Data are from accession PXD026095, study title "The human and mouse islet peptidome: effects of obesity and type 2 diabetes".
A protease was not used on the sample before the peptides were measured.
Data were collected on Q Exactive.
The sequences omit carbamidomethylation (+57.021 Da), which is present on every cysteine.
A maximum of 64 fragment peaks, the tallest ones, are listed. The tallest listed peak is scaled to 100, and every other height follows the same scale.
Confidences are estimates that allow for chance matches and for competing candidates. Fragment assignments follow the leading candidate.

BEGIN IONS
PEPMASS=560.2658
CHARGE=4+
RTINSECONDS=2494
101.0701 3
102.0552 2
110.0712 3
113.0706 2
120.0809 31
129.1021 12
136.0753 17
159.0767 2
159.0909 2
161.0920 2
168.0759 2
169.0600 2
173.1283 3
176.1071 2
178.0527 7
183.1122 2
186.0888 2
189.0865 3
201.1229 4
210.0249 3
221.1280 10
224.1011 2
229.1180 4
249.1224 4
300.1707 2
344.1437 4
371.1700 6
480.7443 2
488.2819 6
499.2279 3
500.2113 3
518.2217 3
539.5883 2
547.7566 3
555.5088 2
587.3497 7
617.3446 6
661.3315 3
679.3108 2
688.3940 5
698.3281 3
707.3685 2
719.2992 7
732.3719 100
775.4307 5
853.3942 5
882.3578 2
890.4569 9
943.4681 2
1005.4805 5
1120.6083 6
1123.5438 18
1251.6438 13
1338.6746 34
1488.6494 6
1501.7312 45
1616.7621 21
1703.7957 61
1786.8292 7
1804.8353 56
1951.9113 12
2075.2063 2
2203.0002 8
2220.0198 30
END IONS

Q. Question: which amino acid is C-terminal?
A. Aspartate [D].

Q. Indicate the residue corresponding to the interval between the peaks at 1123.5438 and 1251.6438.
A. The gap amounts to 128.1000; the matching residue is lysine (K) at residue mass 128.0950.

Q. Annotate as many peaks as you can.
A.
y6+	732.3719
y8++ +LD	480.7443
y9+ +Y	1123.5438
y10+ +K	1251.6438
y11+ +S	1338.6746
y12+ +Y	1501.7312
y13+ +D	1616.7621
y13+++	539.5883
y14+ +S	1703.7957
y15+ +T	1804.8353
y16+ +F	1951.9113
b2+ +QG	186.0888
y8-NH3+	943.4681
y11-NH3++	661.3315
y15-H2O+	1786.8292
b2-H2O+	168.0759
b2-NH3+	169.0600
b5-NH3+	518.2217
b7-H2O+	719.2992
b8-H2O+	882.3578
b13-H2O+	1488.6494
a1+	101.0701
internal GT	159.0767
internal TS-CO	161.0920
internal TS	189.0865
internal LD-CO	201.1229
internal TF-CO	221.1280
internal LD	229.1180
internal TF	249.1224
F immonium	120.0809
Y immonium	136.0753

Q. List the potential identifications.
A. QGTFTSDYSKYLDSRRAQD (0.99)